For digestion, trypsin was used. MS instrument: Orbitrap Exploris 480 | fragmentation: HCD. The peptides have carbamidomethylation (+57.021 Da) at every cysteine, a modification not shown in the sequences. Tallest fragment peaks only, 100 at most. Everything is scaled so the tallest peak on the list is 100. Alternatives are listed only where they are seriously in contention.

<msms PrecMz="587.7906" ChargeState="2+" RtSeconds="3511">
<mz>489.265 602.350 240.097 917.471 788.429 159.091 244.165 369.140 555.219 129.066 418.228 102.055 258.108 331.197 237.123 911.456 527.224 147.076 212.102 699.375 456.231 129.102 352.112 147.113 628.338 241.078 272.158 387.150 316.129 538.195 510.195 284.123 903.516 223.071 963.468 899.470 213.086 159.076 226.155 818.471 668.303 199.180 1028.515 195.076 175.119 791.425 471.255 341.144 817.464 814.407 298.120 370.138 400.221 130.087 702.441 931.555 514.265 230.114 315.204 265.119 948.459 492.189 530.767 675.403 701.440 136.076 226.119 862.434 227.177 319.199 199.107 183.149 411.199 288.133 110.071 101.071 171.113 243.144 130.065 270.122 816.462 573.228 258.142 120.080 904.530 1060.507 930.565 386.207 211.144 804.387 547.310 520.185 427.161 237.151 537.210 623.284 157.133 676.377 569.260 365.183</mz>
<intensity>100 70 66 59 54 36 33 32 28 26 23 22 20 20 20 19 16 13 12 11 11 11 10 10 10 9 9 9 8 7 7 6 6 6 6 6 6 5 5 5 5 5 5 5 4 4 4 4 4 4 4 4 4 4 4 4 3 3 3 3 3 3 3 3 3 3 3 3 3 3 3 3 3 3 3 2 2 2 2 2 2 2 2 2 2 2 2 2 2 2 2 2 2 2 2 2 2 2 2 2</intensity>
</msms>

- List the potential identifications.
  EQEWIASSPK
Probability: 0.99

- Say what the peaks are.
    101.071 imm Q
  102.055 a1
  129.102 y1-H2O
  130.087 y1-NH3
  147.113 y1
  159.091 imm W
  226.155 y2-H2O
  230.114 a2
  240.097 b2-H2O
  244.165 y2
  258.108 b2
  288.133 internal EW-CO
  298.120 internal EW-H2O
  316.129 internal EW
  331.197 y3
  369.140 b3-H2O
  386.207 y7-NH3^2
  387.150 b3
  400.221 y4-H2O
  418.228 y4
  471.255 y5-H2O
  489.265 y5
  514.265 y9-H2O^2
  555.219 b4-H2O
  573.228 b4
  602.350 y6
  668.303 b5-H2O
  788.429 y7
  917.471 y8
Probable second peptide in the scan: TGLIDKIDTAK, charge 2, m/z 587.84; its peaks: b2 159.076, b3 272.158, y3 319.199, y5 547.310, y6 675.403, y8 903.516